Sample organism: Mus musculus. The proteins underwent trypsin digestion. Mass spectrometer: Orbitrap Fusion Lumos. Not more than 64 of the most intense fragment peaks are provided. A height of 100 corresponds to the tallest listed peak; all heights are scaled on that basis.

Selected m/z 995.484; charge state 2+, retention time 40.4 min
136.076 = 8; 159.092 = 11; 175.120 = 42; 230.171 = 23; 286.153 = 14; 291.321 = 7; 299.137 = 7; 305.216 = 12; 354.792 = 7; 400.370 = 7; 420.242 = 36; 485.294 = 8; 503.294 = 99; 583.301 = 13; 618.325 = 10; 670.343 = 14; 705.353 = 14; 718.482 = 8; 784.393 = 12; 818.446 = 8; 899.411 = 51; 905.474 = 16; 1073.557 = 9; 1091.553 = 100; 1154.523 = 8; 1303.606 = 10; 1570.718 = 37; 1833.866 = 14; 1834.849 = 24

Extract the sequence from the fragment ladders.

For precursor m/z 995.484 and charge 2+: neutral mass 1988.953 Da.

In the y series, reading runs from the C-terminus and begins at water plus a proton (19.018):
y1 175.120: +156.102 = R
y ion 503.294: +328.174 = a gap, not read here
y ion 618.325: +115.031 = D
y ion 705.353: +87.028 = S
y ion 818.446: +113.093 = L/I
y ion 905.474: +87.028 = S
y ion 1091.553: +186.079 = W
y ion 1570.718: +479.165 = a gap, not read here
MH+ minus the last y ion: 419.24 = D with the terminal +304.21

The b-ion series, read from the N-terminus, with a start of 1.007 (one proton):
b1 420.242: +419.235 = D with the terminal +304.21
b2 583.301: +163.059 = Y
b3 670.343: +87.042 = S
b4 784.393: +114.050 = N
b5 899.411: +115.018 = D

Putting the steps together: [+304.2071]-DYSNDWSLSD{328.174}R. This is not a full sequence. Mass does not tell L from I, so L stands for either.

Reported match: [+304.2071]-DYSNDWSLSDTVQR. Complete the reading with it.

TVQ weighs 328.175, for the gap of 328.174.
Calculated mass 1988.940 Da; observed 1988.953 Da.

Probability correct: 99%
Ions assigned: [(175.120, "y1 +R"), (503.294, "y4 +TVQ"), (618.325, "y5 +D"), (705.353, "y6 +S"), (818.446, "y7 +L"), (905.474, "y8 +S"), (1091.553, "y9 +W"), (1570.718, "y13"), (420.242, "b1 +[+304.2071]-D"), (583.301, "b2 +Y"), (670.343, "b3 +S"), (784.393, "b4 +N"), (899.411, "b5 +D"), (286.153, "y2-NH3"), (485.294, "y4-H2O"), (1073.557, "y9-H2O"), (1303.606, "y11-NH3"), (1154.523, "b7-H2O"), (136.076, "immonium Y"), (159.092, "immonium W"), (305.216, "cleaved tag")]